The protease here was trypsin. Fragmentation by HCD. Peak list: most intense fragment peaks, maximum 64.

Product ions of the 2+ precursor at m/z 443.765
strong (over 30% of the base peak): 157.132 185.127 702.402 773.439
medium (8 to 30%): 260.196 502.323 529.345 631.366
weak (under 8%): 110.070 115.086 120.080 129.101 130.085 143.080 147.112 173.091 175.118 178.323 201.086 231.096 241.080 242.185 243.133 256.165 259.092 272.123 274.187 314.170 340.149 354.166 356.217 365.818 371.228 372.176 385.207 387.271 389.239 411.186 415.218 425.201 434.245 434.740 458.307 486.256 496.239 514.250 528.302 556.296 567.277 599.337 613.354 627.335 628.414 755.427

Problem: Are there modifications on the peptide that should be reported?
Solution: Negative.

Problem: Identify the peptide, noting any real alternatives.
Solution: {"IAAELELK": 0.99}

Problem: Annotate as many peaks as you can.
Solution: 147.112 y1; 260.196 y2; 389.239 y3; 502.323 y4; 631.366 y5; 702.402 y6; 773.439 y7; 185.127 b2; 256.165 b3; 385.207 b4; 627.335 b6; 129.101 y1-H2O; 130.085 y1-NH3; 242.185 y2-H2O; 371.228 y3-H2O; 613.354 y5-H2O; 755.427 y7-H2O; 157.132 a2; 599.337 a6; 115.086 internal AA-CO; 143.080 internal AA; 173.091 internal AE-CO; 201.086 internal AE; 243.133 internal EL; 272.123 internal AAE; 314.170 internal AEL; 354.166 internal ELE-H2O; 356.217 internal LEL; 372.176 internal ELE

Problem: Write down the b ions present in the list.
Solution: b2, b3, b4 and b6.

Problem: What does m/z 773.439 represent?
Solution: mz=773.439; ion=y7; description=the last 7 residues (AAELELK), charge 1+